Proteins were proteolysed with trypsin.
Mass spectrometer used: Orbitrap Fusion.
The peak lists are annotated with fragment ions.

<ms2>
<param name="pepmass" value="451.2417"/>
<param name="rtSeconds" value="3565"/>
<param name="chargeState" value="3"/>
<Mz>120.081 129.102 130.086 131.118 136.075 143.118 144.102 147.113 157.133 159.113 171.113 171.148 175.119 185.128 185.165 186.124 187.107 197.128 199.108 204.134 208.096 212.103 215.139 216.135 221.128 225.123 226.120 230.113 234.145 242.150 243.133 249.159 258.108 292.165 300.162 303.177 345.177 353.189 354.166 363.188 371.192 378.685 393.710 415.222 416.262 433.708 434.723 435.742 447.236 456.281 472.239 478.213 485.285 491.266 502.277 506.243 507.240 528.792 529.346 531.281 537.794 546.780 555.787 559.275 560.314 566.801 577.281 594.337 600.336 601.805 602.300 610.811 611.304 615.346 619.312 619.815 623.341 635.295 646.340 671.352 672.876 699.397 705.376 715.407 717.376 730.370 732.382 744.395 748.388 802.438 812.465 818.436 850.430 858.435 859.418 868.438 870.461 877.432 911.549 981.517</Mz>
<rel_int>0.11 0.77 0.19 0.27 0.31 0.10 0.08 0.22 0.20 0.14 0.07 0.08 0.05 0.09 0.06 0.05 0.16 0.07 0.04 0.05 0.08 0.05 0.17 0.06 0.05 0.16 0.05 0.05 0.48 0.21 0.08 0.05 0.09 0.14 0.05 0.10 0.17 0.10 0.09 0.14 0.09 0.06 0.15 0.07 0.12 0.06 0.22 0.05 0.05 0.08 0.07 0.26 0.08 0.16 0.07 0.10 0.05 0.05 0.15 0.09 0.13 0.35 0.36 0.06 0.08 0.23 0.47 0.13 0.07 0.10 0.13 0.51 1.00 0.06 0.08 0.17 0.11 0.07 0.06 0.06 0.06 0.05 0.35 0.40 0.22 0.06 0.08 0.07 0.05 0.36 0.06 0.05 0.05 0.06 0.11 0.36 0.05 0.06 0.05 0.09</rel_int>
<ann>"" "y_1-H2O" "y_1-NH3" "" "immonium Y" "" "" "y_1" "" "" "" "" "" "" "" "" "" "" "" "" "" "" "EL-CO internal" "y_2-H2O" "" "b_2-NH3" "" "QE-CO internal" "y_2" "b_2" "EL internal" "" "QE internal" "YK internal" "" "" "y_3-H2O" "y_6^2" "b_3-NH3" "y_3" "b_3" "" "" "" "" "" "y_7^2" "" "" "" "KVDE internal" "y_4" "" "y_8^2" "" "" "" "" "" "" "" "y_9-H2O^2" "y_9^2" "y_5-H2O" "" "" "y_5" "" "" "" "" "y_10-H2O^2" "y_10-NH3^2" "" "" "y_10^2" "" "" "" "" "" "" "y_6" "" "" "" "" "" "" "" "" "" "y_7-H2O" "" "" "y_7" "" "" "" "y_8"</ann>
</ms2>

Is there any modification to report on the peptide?
None.

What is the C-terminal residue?
That is lysine (K).

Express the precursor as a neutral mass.
First m/z − 1.00728, then × 3: 1350.703 Da.

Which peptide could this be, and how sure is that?
LQELYKVDESK
Probability correct: 0.99

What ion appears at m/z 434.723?
m/z 434.723 is y_7^2: the last 7 residues (YKVDESK), charge 2+.

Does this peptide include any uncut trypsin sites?
No cut occurred after K6, so the count is 1.